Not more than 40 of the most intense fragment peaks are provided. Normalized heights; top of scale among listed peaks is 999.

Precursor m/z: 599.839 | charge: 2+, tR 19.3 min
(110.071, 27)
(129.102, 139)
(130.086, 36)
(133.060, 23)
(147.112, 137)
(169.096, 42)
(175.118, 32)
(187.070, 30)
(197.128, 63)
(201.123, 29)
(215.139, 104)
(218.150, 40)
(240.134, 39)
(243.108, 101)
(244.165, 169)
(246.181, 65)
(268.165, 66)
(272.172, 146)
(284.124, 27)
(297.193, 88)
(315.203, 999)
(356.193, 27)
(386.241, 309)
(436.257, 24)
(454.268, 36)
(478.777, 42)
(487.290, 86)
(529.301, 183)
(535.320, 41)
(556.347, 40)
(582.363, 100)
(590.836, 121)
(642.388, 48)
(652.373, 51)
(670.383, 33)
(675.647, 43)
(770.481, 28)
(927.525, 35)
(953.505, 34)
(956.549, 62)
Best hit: ELGEKIPGEVK (0.99)
Molecular formula: C53H91N13O18 | Calculated monoisotopic mass: 1197.6605 Da | Share of listed intensity explained: 32% | Bonds covered: 7 of 10 | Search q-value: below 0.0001 | Residues the ladder does not order: G3-E4, P7-E9
Fragment matches: 129.102 y1-H2O, 130.086 y1-NH3, 147.112 y1, 215.139 a2, 246.181 y2, 268.165 internal IPG, 284.124 internal PGE, 478.777 y9++, 529.301 y5, 535.320 y10++, 590.836 p-H2O++, 642.388 y6, 652.373 b6-H2O, 670.383 b6, 770.481 y7, 953.505 b9, 956.549 y9

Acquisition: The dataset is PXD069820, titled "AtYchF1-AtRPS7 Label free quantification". Derived from Arabidopsis thaliana. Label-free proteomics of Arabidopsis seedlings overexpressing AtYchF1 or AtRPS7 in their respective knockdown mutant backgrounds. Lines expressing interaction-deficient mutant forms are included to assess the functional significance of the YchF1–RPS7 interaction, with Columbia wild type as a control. Conditions of this sample: material: whole seedlings; time: 11 days old. Protease: trypsin. The spectra come from Orbitrap Fusion Lumos, and fragmentation was by HCD.